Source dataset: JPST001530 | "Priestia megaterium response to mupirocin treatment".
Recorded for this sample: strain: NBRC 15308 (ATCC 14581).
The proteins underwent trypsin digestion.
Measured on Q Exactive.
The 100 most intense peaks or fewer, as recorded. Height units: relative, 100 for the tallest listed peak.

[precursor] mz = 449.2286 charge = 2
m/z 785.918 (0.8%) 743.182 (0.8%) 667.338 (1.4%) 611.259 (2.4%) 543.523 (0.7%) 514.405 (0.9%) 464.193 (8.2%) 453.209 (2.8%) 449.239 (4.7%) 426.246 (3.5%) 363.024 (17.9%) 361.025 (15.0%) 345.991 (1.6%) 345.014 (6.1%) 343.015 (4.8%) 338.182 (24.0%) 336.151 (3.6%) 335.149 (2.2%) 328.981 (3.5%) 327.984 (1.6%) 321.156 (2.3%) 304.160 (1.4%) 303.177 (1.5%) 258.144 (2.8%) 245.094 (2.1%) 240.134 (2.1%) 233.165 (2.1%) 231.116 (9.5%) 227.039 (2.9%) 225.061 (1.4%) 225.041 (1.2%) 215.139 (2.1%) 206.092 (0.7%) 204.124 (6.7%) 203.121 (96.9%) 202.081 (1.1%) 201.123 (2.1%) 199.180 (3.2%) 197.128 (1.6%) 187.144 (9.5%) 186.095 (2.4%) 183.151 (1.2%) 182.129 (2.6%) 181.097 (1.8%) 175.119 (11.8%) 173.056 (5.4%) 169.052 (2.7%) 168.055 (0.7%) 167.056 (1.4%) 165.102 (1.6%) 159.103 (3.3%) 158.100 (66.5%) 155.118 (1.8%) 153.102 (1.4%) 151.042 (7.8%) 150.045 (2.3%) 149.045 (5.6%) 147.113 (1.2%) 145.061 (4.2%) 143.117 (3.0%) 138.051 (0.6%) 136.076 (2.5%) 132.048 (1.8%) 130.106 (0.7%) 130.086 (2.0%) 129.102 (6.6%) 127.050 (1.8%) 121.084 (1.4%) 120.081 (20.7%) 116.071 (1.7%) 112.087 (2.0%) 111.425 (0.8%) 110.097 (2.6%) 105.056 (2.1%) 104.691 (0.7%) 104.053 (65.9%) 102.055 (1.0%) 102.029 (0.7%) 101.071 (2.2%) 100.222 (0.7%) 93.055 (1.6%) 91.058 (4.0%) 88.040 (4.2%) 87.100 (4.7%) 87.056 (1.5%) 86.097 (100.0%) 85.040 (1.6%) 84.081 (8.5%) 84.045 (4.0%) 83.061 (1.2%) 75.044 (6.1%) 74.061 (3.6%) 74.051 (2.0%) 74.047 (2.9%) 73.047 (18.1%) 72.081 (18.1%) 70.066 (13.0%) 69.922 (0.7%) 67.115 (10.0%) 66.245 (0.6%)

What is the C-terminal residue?
Arginine, symbol R.

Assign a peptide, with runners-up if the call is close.
MVTLDYR - 85% or other - 15%

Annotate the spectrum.
* 86.097 = imm L/I
* 203.121 = a2
* 104.053 = imm M
* 338.182 = y2
* 72.081 = imm V
* 175.119 = y1
* 187.144 = int. TL-CO
* 231.116 = b2
* 204.124 = a2 13C
* 87.100 = imm L/I 13C
* 88.040 = imm D
* 74.061 = imm T
* 453.209 = y3
* 136.076 = imm Y
* 321.156 = y2-NH3
* 201.123 = int. VT
* 105.056 = imm M 13C
* 215.139 = int. TL
* 112.087 = imm R-NH3
* 197.128 = int. TL-H2O
* 667.338 = y5

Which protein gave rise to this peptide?
GTP pyrophosphokinase (BG04_1623, A0A0B6AHU3), residues 435 to 441.

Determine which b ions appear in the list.
b2.

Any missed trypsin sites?
Missed sites: 0.

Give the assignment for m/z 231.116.
What appears at m/z 231.116 is b2, namely the first 2 residues (MV), charge 1+.